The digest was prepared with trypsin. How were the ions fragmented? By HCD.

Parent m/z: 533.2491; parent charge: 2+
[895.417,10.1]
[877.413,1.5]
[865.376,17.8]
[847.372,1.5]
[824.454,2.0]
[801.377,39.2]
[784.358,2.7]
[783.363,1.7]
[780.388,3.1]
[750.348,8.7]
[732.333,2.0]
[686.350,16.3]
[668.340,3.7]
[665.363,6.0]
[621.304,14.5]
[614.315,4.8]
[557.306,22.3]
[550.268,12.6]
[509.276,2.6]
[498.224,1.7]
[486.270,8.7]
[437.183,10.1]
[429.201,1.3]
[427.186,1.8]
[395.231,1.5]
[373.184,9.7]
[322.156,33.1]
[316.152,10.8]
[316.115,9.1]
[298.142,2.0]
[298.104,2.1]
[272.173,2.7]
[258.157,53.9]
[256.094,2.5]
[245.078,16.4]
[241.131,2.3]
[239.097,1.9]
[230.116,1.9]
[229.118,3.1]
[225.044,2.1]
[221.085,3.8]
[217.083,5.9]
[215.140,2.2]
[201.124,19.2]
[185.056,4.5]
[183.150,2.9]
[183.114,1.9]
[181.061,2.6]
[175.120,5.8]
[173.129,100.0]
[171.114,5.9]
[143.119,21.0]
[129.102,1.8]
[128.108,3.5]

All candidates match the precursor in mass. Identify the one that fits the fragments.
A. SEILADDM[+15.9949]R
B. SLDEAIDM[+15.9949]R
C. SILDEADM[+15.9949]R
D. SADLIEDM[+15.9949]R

The answer is SLDEAIDM[+15.9949]R, option B. b and y ions with a match: 4 for A, 9 for B, 5 for C and 3 for D.

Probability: 99%
What each peak is: y(1) 175.120, y(2) 322.156, y(3) 437.183, y(4) 550.268, y(5) 621.304, y(6) 750.348, y(7) 865.376, b(2) 201.124, b(3) 316.152, y(2)-64 258.157, y(3)-64 373.184, y(4)-64 486.270, y(5)-64 557.306, y(6)-64 686.350, y(6)-18 732.333, y(7)-64 801.377, y(7)-18 847.372, b(2)-18 183.114, b(3)-18 298.142, b(4)-18 427.186, b(5)-18 498.224, a(2) 173.129, int. DE-28 217.083, int. LD 229.118, int. DE 245.078, int. DEA-18 298.104, int. DEA 316.115, int. LDEA 429.201